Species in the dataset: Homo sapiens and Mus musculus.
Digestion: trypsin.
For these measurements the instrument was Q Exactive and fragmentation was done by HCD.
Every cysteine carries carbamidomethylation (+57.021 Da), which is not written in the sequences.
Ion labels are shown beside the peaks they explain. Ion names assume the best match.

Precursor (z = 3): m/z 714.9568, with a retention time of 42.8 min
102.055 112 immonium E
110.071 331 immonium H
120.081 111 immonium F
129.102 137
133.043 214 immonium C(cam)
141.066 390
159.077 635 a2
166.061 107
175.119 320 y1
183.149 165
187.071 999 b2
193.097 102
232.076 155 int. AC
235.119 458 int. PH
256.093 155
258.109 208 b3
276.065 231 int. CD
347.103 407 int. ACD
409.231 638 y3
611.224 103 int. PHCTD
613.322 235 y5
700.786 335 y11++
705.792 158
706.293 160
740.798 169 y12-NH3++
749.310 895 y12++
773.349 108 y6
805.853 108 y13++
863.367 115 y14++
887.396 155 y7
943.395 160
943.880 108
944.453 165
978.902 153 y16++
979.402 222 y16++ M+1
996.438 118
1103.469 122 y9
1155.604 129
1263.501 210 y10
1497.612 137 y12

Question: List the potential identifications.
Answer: GEACDIPHCTDNCGFPHR, 99%